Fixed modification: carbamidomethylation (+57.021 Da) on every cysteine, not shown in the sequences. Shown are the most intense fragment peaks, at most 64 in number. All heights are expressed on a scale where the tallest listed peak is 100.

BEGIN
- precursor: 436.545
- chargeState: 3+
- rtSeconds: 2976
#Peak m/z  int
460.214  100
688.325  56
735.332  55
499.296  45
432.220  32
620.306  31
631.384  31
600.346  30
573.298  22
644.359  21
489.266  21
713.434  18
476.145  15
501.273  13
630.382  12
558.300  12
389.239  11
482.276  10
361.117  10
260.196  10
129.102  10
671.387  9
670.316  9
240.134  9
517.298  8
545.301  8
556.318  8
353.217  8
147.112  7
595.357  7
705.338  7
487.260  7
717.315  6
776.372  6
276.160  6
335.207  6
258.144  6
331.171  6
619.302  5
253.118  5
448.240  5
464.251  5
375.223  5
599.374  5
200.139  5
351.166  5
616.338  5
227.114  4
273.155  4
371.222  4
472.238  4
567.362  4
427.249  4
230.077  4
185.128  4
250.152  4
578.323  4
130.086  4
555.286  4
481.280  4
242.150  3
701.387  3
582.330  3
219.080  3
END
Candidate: SRSEIDMNDIK (99%)
Intensity explained: 52%
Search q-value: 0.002
Protein: Annexin A1 (ANXA1, P04083)
Residues whose order the peaks leave open: S1-S3
Identified fragments: 460.21 b(4), 688.33 b(6), 735.33 y(6), 432.22 a(4), 620.31 y(5), 573.30 b(5), 489.27 y(4), 476.15 int(DMND), 361.12 int(DMN), 260.20 y(2), 129.10 y(1)-H2O, 670.32 b(6)-H2O, 545.30 a(5), 147.11 y(1), 331.17 b(3), 375.22 y(3), 227.11 b(2)-NH3, 472.24 y(4)-NH3, 230.08 int(ND), 130.09 y(1)-NH3, 555.29 b(5)-H2O

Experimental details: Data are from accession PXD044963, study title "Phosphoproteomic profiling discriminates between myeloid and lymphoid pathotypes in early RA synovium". Sample species: Homo sapiens. Protein digestion was performed with trypsin. Instrument = Q Exactive.